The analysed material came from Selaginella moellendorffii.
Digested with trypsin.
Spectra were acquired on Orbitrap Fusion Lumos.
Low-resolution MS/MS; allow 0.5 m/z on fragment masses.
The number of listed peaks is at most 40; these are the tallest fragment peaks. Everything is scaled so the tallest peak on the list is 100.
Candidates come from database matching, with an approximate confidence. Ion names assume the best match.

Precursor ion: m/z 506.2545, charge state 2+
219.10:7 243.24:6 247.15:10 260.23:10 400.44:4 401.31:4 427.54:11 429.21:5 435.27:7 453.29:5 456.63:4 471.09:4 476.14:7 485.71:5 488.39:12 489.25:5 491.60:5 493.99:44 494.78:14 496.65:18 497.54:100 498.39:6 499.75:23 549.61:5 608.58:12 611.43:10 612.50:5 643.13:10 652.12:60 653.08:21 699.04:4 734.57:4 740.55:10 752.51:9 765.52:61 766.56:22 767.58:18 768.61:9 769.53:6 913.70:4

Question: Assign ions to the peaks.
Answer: 260.23 -> y2, 765.52 -> y7, 247.15 -> b2, 752.51 -> b7, 243.24 -> y2-NH3, 734.57 -> b7-H2O, 219.10 -> a2, 435.27 -> a4, 497.54 -> prec-H2O++, 766.56 -> y7 iso1

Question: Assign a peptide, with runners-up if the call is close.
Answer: VFSESSDIK
ID confidence: 95%

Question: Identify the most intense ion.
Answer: The m/z 497.54 peak is prec-H2O++, meaning the whole peptide after loss of water.

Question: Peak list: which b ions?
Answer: b2 and b7.

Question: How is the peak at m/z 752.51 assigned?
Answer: At m/z 752.51 the ion is b7, which denotes the first 7 residues (VFSESSD), charge 1+.